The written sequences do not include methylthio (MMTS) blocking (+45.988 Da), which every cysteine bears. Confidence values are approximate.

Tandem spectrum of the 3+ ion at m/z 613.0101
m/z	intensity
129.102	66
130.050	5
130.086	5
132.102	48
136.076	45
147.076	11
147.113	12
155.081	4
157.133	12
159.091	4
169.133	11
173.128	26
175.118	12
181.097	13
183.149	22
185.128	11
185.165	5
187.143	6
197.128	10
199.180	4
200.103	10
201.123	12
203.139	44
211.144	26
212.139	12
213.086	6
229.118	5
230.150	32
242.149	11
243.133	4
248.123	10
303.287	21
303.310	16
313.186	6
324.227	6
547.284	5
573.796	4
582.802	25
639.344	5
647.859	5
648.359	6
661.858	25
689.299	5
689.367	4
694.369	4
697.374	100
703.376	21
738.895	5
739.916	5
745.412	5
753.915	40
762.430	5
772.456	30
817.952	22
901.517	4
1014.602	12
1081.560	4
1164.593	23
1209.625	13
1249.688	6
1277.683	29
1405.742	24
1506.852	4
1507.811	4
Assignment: TKPVTGNLRPEEALQAL (prob. 90%)
Modified residues: none
Precursor mass error: -1.1 ppm
Matched intensity: 34%
Bonds covered: 6 of 16
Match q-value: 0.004
Order not shown by the fragments: T1-K2, P3-E12
Peak identities:
y1 132.102
y2-H2O 185.128
y2 203.139
b2-H2O 212.139
b2 230.150
y3-H2O 313.186
b12++ 661.858
b13++ 697.374
b14++ 753.915
b15++ 817.952

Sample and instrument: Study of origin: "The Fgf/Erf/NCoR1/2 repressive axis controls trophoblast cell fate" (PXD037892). Sample organism: Mus musculus. Experimental condition: strain: TSGFP trophoblast stem cell line; material: trophoblast stem cells; genotype: Tbl1x-3xFlag overexpression; treatment: PD0325901; dose: 3 µM; extract: anti-FLAG co-immunoprecipitation of nuclear extract, on-bead digest; method: Q Exactive HF. Peptides were generated by digestion with trypsin. Fragmented by HCD.